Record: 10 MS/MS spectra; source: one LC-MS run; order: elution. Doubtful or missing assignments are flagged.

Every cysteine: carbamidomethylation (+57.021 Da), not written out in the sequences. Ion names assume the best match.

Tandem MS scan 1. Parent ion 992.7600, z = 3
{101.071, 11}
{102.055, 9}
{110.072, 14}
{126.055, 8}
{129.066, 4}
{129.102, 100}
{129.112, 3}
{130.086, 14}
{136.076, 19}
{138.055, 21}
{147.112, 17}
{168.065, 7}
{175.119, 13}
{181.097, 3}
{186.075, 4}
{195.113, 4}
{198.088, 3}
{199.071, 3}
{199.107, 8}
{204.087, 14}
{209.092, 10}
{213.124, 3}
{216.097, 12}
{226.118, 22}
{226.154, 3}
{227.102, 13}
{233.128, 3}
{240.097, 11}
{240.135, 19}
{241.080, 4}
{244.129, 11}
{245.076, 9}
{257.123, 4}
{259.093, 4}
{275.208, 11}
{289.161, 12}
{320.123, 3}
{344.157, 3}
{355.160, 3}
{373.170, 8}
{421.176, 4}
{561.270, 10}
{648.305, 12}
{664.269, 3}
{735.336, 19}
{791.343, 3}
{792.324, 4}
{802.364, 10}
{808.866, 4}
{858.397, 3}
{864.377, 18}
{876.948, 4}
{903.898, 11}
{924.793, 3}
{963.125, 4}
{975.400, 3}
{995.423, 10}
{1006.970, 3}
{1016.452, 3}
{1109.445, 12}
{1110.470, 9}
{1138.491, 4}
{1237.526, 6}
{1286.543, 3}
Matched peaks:
| m/z | ion |
|---|---|
| 175.119 | y1 +R |
| 289.161 | y3 +GG |
| 561.270 | y6 +GSQ |
| 648.305 | y7 +S |
| 735.336 | y8 +S |
| 864.377 | y9 +E |
| 995.423 | y10 +M |
| 1237.526 | y12 +QN |
| 216.097 | b2 +QS |
| 198.088 | b2-H2O |
| 199.071 | b2-NH3 |
| 792.324 | b7-NH3 |
| 101.071 | a1 |
| 344.157 | int. SQQ |
| 102.055 | Imm-E |
| 129.112 | Imm-R |
| 136.076 | Imm-Y |
Best match: QSSYSQQPYNNQGQQQNMESSGSQGGR as its M+1 isotope (fairly confident, 90%)

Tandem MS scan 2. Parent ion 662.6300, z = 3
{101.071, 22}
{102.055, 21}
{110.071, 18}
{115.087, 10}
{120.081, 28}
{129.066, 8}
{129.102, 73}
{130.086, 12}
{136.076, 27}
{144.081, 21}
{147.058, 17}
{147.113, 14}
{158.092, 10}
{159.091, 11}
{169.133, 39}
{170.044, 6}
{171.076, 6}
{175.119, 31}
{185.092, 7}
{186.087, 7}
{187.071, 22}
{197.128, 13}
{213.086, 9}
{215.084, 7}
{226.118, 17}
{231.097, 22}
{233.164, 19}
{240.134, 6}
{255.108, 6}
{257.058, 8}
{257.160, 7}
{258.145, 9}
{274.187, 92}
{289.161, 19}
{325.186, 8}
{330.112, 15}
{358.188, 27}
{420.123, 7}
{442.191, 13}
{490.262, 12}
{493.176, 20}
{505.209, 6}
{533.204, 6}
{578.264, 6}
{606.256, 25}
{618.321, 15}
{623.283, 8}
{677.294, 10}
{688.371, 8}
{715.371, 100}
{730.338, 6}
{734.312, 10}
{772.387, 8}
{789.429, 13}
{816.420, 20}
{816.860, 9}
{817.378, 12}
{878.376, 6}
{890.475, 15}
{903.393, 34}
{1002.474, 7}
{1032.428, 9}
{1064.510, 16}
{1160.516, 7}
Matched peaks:
| m/z | ion |
|---|---|
| 175.119 | y1 +R |
| 274.187 | y2 +V |
| 490.262 | y4 +TD |
| 618.321 | y5 +Q |
| 715.371 | y6 +P |
| 358.188 | y6(2+) |
| 816.420 | y7 +T |
| 1002.474 | y9 +GE |
| 158.092 | y1-NH3 |
| 257.160 | y2-NH3 |
| 442.191 | int. PQTD |
| 101.071 | Imm-Q |
| 102.055 | Imm-E |
| 136.076 | Imm-Y |
Best match: [Acetyl]-MM[Oxidation]DYLQGSGETPQTDVR (tentative, 55%); [Acetyl]-M[Oxidation]MDYLQGSGETPQTDVR (doubtful, 30%)
Too few site-determining ions to place the modification firmly.

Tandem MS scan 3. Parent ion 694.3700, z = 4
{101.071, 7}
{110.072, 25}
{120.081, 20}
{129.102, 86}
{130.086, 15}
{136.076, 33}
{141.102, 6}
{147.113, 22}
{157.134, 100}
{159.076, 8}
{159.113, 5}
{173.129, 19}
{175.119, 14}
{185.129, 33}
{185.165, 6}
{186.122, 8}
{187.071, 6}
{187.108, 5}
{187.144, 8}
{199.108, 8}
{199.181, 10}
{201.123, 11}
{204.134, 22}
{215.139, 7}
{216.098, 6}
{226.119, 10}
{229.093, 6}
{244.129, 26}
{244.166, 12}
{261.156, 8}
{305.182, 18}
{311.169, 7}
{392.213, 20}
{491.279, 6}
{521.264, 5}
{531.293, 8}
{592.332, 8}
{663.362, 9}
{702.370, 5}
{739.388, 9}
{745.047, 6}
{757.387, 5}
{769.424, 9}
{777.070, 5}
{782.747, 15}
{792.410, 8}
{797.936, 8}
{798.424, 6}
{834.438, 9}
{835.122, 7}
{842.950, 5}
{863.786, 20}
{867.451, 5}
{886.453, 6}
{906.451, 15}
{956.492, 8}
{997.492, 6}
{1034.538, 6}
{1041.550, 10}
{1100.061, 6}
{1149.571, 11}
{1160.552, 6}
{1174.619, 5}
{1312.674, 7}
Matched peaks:
| m/z | ion |
|---|---|
| 147.113 | y1 +K |
| 204.134 | y2 +G |
| 305.182 | y3 +T |
| 392.213 | y4 +S |
| 491.279 | y5 +V |
| 592.332 | y6 +T |
| 663.362 | y7 +A |
| 792.410 | y8 +E |
| 906.451 | y9 +N |
| 1034.538 | y10 +K |
| 1149.571 | y11 +D |
| 739.388 | y14(2+) +SLK |
| 702.370 | y19(3+) |
| 185.129 | b2 +AL |
| 798.424 | b8 |
| 129.102 | y1-H2O |
| 130.086 | y1-NH3 |
| 186.122 | y2-H2O |
| 187.108 | y2-NH3 |
| 311.169 | b4-H2O |
| 157.134 | a2 |
| 244.166 | a3 |
| 159.076 | int. TG |
| 173.129 | int. LS-CO |
| 201.123 | int. LS |
| 244.129 | int. KD |
| 101.071 | Imm-Q |
Best match: ALSGVLEQDRVQ[Deamidated]SLKDKNEATVSTGK (tentative, 45%); ALSGVLEQ[Deamidated]DRVQSLKDKNEATVSTGK (doubtful, 35%); ALSGVLEQDRVQSLKDKNEATVSTGK as its M+1 isotope (doubtful, 20%)

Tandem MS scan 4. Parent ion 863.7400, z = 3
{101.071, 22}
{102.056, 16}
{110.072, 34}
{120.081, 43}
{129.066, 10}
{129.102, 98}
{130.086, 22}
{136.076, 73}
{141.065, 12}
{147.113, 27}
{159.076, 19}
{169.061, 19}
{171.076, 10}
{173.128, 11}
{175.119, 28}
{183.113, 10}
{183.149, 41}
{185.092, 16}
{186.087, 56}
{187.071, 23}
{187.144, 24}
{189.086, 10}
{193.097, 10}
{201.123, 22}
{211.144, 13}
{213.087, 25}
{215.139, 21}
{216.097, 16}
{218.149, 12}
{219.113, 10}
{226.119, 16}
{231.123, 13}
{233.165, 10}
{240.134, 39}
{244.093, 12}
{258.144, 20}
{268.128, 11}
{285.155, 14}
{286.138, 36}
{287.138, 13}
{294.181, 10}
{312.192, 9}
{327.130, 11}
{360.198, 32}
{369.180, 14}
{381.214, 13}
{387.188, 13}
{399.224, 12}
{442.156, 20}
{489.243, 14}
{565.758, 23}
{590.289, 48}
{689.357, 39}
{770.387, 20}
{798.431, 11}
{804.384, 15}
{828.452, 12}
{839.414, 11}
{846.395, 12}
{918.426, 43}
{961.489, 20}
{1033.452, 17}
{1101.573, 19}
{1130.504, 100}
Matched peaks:
| m/z | ion |
|---|---|
| 175.119 | y1 +R |
| 360.198 | y3 +GQ |
| 489.243 | y4 +E |
| 590.289 | y5 +T |
| 689.357 | y6 +V |
| 804.384 | y7 +D |
| 918.426 | y8 +N |
| 1033.452 | y9 +D |
| 1130.504 | y10 +P |
| 565.758 | y10(2+) |
| 187.071 | b2 +EG |
| 286.138 | b3 +V |
| 399.224 | b4 +I |
| 287.138 | y5-NH3(2+) |
| 169.061 | b2-H2O |
| 268.128 | b3-H2O |
| 381.214 | b4-H2O |
| 839.414 | b8-NH3 |
| 102.056 | a1 |
| 159.076 | a2 |
| 258.144 | a3 |
| 327.130 | int. PDN |
| 387.188 | int. VTEG |
| 442.156 | int. PDND |
| 101.071 | Imm-Q |
Best match: EGVILTNESAASTGQPDNDVTEGQR as its M+1 isotope (leaning, 70%); EGVILTN[Deamidated]ESAASTGQPDNDVTEGQR (doubtful, 15%)
The 1 Da shift has two readings: isotope or deamidation.

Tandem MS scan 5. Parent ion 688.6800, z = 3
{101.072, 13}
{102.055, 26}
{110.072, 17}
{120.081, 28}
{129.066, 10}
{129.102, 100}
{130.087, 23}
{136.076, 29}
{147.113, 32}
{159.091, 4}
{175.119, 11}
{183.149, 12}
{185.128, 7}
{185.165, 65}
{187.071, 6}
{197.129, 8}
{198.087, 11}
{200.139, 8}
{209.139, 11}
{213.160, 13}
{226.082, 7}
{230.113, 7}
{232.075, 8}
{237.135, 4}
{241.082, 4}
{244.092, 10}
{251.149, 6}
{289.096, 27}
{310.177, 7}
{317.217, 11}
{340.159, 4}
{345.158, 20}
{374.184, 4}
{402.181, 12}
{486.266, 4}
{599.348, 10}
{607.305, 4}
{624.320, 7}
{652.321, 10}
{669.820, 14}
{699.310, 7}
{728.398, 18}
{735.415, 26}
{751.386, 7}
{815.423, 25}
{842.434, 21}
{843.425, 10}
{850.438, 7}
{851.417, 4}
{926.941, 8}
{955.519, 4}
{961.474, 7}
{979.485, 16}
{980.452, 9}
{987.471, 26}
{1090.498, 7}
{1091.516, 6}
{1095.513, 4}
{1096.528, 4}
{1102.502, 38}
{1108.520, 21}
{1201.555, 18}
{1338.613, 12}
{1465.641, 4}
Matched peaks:
| m/z | ion |
|---|---|
| 147.113 | y1 +K |
| 317.217 | y3 +GL |
| 735.415 | y6 +FRD |
| 850.438 | y7 +D |
| 979.485 | y8 +E |
| 1108.520 | y9 +E |
| 200.139 | b2 +KA |
| 486.266 | b5 +GTQ |
| 599.348 | b6 +I |
| 728.398 | b7 +E |
| 842.434 | b8 +N |
| 955.519 | b9 +I |
| 607.305 | b11(2+) +EE |
| 129.102 | y1-H2O |
| 130.087 | y1-NH3 |
| 961.474 | y8-H2O |
| 120.081 | b3-H2O(2+) |
| 230.113 | int. AGT |
| 101.072 | Imm-Q |
| 102.055 | Imm-E |
Best match: KAGTQIENIEEDFRDGLK as its M+1 isotope (tentative, 60%); KAGTQIEN[Deamidated]IEEDFRDGLK (doubtful, 30%)
The 1 Da shift has two readings: isotope or deamidation.

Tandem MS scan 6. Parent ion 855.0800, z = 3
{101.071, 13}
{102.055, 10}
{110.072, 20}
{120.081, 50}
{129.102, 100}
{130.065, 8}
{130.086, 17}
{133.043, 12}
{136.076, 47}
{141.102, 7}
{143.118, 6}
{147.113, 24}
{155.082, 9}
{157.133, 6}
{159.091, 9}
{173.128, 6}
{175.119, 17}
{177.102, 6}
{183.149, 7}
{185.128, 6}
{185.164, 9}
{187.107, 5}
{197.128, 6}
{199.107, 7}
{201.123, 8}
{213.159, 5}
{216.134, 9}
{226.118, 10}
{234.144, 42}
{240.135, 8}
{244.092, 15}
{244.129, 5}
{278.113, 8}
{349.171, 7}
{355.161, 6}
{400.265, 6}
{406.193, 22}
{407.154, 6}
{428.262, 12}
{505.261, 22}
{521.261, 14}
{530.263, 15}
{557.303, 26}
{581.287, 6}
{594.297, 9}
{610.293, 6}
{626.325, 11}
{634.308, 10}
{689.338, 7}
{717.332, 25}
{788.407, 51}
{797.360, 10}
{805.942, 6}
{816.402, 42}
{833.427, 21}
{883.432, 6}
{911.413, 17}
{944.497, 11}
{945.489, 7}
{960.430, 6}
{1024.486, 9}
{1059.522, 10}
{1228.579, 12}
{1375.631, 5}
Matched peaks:
| m/z | ion |
|---|---|
| 147.113 | y1 +K |
| 234.144 | y2 +S |
| 349.171 | y3 +D |
| 406.193 | y4 +G |
| 505.261 | y5 +V |
| 634.308 | y6 +E |
| 797.360 | y7 +Y |
| 911.413 | y8 +N |
| 1024.486 | y9 +I |
| 1228.579 | y11 +GF |
| 1375.631 | y12 +F |
| 428.262 | b4 |
| 557.303 | b5 +E |
| 717.332 | b6 +C |
| 816.402 | b7 +V |
| 944.497 | b8 +K |
| 1059.522 | b9 +D |
| 530.263 | b9(2+) |
| 594.297 | b10(2+) +Q |
| 883.432 | b15(2+) |
| 129.102 | y1-H2O |
| 130.086 | y1-NH3 |
| 216.134 | y2-H2O |
| 244.129 | y5-H2O(2+) |
| 521.261 | b9-H2O(2+) |
| 400.265 | a4 |
| 689.338 | a6 |
| 788.407 | a7 |
| 173.128 | int. TV-CO |
| 201.123 | int. TV |
| 244.092 | int. DQ |
| 278.113 | int. NY |
| 407.154 | int. NYE |
| 101.071 | Imm-Q |
| 102.055 | Imm-E |
| 120.081 | Imm-F |
| 133.043 | Imm-C(cam) |
| 136.076 | Imm-Y |
Best match: RATVECVKDQFGFINYEVGDSK as its M+1 isotope (fairly confident, 90%)

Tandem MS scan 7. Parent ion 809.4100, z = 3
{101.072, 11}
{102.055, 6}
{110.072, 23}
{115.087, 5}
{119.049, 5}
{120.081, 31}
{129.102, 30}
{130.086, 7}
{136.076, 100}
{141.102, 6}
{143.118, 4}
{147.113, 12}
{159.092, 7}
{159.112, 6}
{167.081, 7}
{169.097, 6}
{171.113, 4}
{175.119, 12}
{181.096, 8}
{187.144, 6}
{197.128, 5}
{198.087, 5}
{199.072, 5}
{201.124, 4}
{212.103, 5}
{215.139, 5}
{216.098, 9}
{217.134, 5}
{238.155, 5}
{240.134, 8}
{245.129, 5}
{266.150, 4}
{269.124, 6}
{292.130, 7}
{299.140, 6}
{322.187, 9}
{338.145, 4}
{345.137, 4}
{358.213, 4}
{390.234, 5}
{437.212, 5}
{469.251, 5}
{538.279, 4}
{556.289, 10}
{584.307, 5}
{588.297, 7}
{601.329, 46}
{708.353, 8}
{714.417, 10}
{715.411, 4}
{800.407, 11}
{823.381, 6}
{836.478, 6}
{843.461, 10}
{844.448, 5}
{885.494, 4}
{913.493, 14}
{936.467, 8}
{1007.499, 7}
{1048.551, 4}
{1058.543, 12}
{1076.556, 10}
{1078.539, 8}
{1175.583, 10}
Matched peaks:
| m/z | ion |
|---|---|
| 147.113 | y1 +K |
| 390.234 | y4 +GSV |
| 601.329 | y6 +PN |
| 714.417 | y7 +L |
| 843.461 | y8 +E |
| 1058.543 | y10 +SQ |
| 322.187 | b3 +LAH |
| 469.251 | b4 +F |
| 556.289 | b5 +S |
| 800.407 | b7 +PF |
| 913.493 | b8 +L |
| 1076.556 | b9 +Y |
| 129.102 | y1-H2O |
| 130.086 | y1-NH3 |
| 584.307 | y6-NH3 |
| 538.279 | b5-H2O |
| 885.494 | a8 |
| 198.087 | int. QS-H2O |
| 212.103 | int. PN |
| 216.098 | int. QS |
| 217.134 | int. PF-CO |
| 245.129 | int. PF |
| 269.124 | int. PNG |
| 292.130 | int. YQ |
| 345.137 | int. SQE |
| 358.213 | int. PFL |
| 101.072 | Imm-Q |
| 102.055 | Imm-E |
| 110.072 | Imm-H |
| 120.081 | Imm-F |
| 136.076 | Imm-Y |
Best match: LAHFSPFLYYQSQELPNGSVK as its M+1 isotope (leaning, 80%); LAHFSPFLYYQ[Deamidated]SQELPNGSVK (doubtful, 5%)
The 1 Da shift has two readings: isotope or deamidation.

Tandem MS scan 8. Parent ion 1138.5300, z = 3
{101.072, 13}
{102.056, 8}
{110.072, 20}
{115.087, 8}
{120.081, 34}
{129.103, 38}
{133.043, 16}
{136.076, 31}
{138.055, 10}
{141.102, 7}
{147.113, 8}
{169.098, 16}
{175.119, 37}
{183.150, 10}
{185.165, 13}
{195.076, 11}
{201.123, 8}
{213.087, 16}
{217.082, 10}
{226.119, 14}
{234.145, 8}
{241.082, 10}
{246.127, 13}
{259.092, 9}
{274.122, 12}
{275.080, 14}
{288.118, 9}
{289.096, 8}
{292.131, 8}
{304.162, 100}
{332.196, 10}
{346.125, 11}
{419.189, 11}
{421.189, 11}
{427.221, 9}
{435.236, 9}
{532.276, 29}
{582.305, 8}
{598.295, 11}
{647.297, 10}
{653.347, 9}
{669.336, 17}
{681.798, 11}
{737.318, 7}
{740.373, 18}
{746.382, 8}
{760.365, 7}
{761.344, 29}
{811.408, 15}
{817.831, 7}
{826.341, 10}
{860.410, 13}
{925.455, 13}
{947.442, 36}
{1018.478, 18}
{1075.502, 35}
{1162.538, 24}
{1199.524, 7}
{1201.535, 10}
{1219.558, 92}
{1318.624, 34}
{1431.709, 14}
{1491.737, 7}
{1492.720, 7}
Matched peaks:
| m/z | ion |
|---|---|
| 175.119 | y1 +R |
| 304.162 | y2 +E |
| 419.189 | y3 +D |
| 532.276 | y4 +L |
| 647.297 | y5 +D |
| 761.344 | y6 +N |
| 860.410 | y7 +V |
| 947.442 | y8 +S |
| 1018.478 | y9 +A |
| 1075.502 | y10 +G |
| 1162.538 | y11 +S |
| 1219.558 | y12 +G |
| 1318.624 | y13 +V |
| 1431.709 | y14 +L |
| 435.236 | b4 |
| 598.295 | b5 +Y |
| 669.336 | b6 +A |
| 740.373 | b7 +A |
| 811.408 | b8 +A |
| 925.455 | b9 +N |
| 1199.524 | b11 +CN |
| 681.798 | b12(2+) +Y |
| 1201.535 | y12-H2O |
| 737.318 | b13-NH3(2+) |
| 246.127 | int. CL-CO |
| 274.122 | int. CL |
| 275.080 | int. NC |
| 289.096 | int. QC |
| 292.131 | int. YQ |
| 332.196 | int. LFA |
| 421.189 | int. CLF |
| 582.305 | int. PLHYA |
| 101.072 | Imm-Q |
| 102.056 | Imm-E |
| 110.072 | Imm-H |
| 120.081 | Imm-F |
| 133.043 | Imm-C(cam) |
| 136.076 | Imm-Y |
Best match: SPLHYAAANCNYQCLFALVGSGASVNDLDER as its M+1 isotope (fairly confident, 90%)

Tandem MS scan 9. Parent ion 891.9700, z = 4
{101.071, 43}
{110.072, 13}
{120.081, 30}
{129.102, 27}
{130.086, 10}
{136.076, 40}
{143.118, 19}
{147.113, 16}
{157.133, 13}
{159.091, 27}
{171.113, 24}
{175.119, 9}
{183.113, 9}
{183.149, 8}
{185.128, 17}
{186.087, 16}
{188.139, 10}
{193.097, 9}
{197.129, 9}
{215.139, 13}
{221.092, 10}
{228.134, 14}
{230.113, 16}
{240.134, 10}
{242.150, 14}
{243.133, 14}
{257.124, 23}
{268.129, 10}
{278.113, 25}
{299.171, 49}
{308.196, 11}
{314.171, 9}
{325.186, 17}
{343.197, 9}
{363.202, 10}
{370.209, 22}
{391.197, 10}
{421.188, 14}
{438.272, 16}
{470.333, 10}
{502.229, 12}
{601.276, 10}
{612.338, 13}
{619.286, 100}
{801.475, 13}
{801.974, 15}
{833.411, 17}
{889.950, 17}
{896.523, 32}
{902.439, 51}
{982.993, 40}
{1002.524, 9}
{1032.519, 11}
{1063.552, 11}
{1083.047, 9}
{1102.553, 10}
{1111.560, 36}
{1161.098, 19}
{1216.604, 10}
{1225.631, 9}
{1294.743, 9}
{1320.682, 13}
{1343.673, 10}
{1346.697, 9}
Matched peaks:
| m/z | ion |
|---|---|
| 147.113 | y1 +K |
| 421.188 | y4 +GGC |
| 619.286 | y6 +PT |
| 902.439 | y9 +PSV |
| 1343.673 | y13 |
| 833.411 | y16(2+) +NAH |
| 889.950 | y17(2+) +I |
| 982.993 | y18(2+) +W |
| 1032.519 | y19(2+) +V |
| 1083.047 | y20(2+) +T |
| 1111.560 | y21(2+) +G |
| 1161.098 | y22(2+) +V |
| 171.113 | b2 +LG |
| 299.171 | b3 +Q |
| 370.209 | b4 +A |
| 612.338 | b6 +LE |
| 1002.524 | b10 |
| 129.102 | y1-H2O |
| 130.086 | y1-NH3 |
| 601.276 | y6-H2O |
| 1102.553 | y21-H2O(2+) |
| 1216.604 | y23-NH3(2+) |
| 143.118 | a2 |
| 157.133 | int. AL-CO |
| 185.128 | int. AL |
| 186.087 | int. GQ |
| 193.097 | int. GY-CO |
| 197.129 | int. VP |
| 215.139 | int. LE-CO |
| 221.092 | int. GY |
| 228.134 | int. QV |
| 242.150 | int. LQ |
| 243.133 | int. LE |
| 257.124 | int. GQA |
| 278.113 | int. GYG |
| 314.171 | int. ALE |
| 391.197 | int. LGYG |
| 101.071 | Imm-Q |
| 110.072 | Imm-H |
| 136.076 | Imm-Y |
| 159.091 | Imm-W |
Best match: LGQALELGYGLQVGTVWINAHGLRDPSVPTGGCK as its M+1 isotope (fairly confident, 90%)

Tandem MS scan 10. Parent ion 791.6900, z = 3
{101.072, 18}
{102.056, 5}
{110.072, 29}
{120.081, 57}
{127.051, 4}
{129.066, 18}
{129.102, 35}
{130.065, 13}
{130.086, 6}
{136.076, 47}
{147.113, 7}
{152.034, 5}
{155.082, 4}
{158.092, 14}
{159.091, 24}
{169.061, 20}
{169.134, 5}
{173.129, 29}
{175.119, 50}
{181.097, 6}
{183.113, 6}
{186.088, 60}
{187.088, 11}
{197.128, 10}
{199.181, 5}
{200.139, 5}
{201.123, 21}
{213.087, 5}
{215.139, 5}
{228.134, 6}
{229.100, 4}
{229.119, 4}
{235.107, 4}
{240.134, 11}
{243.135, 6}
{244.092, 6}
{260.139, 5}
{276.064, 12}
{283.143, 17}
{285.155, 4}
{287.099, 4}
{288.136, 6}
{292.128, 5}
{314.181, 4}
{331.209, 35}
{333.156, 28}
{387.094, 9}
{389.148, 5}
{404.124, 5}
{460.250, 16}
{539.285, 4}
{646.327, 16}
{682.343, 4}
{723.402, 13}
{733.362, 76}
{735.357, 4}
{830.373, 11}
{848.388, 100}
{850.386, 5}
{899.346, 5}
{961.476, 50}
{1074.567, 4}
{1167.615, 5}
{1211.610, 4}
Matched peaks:
| m/z | ion |
|---|---|
| 175.119 | y1 +R |
| 331.209 | y3 +GV |
| 460.250 | y4 +E |
| 646.327 | y5 +W |
| 733.362 | y6 +S |
| 848.388 | y7 +D |
| 961.476 | y8 +L |
| 1074.567 | y9 +L |
| 186.088 | b2 +GQ |
| 333.156 | b3 +F |
| 899.346 | b7 |
| 314.181 | y3-NH3 |
| 830.373 | y7-H2O |
| 169.061 | b2-NH3 |
| 158.092 | a2 |
| 200.139 | int. NL-CO |
| 201.123 | int. DL-CO |
| 228.134 | int. NL |
| 229.119 | int. DL |
| 276.064 | int. CD |
| 285.155 | int. GNL |
| 287.099 | int. DGN |
| 292.128 | int. YQ |
| 389.148 | int. CDL |
| 404.124 | int. QCD |
| 101.072 | Imm-Q |
| 102.056 | Imm-E |
| 120.081 | Imm-F |
| 136.076 | Imm-Y |
| 159.091 | Imm-W |
Best match: GQFYQCDLDGNLLDSWEGVR as its M+1 isotope (tentative, 60%); GQFYQCDLDGN[Deamidated]LLDSWEGVR (doubtful, 25%)

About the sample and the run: The sample derives from Homo sapiens. Experimental condition: strain: ZR-75-1; material: cultured breast cancer cells; health: breast carcinoma cell line; method: label-free LC-MS/MS, Q Exactive. Digested with trypsin. Peptides were fragmented with HCD.